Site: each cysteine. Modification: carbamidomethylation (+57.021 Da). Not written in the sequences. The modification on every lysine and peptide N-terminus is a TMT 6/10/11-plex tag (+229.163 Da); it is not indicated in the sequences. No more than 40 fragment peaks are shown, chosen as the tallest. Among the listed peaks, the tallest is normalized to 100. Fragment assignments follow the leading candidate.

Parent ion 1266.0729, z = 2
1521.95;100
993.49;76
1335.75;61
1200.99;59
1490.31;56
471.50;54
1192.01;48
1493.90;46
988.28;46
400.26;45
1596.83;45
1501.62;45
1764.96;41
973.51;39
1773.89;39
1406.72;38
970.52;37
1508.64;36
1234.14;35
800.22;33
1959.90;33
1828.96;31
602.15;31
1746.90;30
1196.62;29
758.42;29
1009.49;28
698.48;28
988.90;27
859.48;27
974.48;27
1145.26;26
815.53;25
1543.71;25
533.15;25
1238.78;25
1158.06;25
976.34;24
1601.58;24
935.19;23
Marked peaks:
1196.62	y10
1543.71	y13
1773.89	y15
1959.90	y17
471.50	b3
758.42	b6
859.48	b7
1335.75	b11
1406.72	b12
1521.95	b13
1764.96	b15
993.49	y8-NH3
1746.90	b15-H2O
Proposed peptides:
1) AGITGETEFAEADQDFSDENR, probability 0.99
Monoisotopic mass: 2530.1299 Da; Error: +0.5 ppm; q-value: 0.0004; From protein: Probable phospholipid-transporting ATPase IIB (Atp9b, P98195); Observed mass: 2530.131 Da

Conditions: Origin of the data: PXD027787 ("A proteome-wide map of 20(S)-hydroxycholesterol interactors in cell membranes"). The sample was sourced from Mus musculus. Experimental condition: strain: NIH3T3; material: cell lysate; extract: biotinylated 20(S)-hydroxycholesterol probe pulldown; method: TMT10plex labelling, real-time search. Enzyme: trypsin. Precursors were fragmented using CID. Fragment m/z values are accurate only to about 0.5.